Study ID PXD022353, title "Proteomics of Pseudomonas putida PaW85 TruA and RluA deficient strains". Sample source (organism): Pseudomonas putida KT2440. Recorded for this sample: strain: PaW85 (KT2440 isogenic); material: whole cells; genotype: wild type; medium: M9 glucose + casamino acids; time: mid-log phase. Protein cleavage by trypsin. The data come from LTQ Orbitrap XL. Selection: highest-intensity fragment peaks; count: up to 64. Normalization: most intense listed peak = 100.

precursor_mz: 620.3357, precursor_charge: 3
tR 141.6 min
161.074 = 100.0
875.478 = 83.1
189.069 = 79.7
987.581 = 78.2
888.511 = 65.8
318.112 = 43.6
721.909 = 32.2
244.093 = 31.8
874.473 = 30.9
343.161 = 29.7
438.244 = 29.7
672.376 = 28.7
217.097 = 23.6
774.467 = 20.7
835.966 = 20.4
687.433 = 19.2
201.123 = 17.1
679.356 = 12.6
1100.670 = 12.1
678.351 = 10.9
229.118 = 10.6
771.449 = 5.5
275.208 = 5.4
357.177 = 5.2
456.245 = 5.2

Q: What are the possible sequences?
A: GMEVVDQIVNSPTTIKK [99%]

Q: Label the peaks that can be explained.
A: y2 (275.208); y6 (687.433); y7 (774.467); y8 (888.511); y9 (987.581); y10 (1100.670); y12++ (672.376); y13++ (721.909); y14++ (771.449); y15++ (835.966); b2 (189.069); b3 (318.112); a2 (161.074); int(EV-CO) (201.123); int(EV) (229.118); int(DQ) (244.093); int(VDQ) (343.161); int(DQI) (357.177); int(VDQI) (456.245)

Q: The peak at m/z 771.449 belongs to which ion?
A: Ion: y14++. m/z: 771.449. Corresponds to the last 14 residues (VVDQIVNSPTTIKK), charge 2+.